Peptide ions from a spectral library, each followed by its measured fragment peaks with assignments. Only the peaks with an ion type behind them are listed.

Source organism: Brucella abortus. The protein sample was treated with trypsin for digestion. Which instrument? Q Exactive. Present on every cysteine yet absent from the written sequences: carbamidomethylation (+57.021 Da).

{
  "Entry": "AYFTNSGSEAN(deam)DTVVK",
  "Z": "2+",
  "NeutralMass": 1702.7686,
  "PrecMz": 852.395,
  "mzs": [207.113,235.108,1020.481,120.081,136.076,1107.517,676.345,1221.548,747.383,561.324,446.297,1322.588,249.123,216.097,963.461,1469.663,246.180],
  "intensities": [100.00,97.80,97.17,90.38,77.78,73.73,62.84,58.54,36.69,36.04,33.91,28.69,24.06,23.17,22.31,22.05,21.29],
  "annotation": ["a2","b2","y10","F immonium","Y immonium","y11","y6","y12","y7","y5","y4","y13","internal-FT","internal-TN","y9","y14","y2"]
}
Probability: 0.99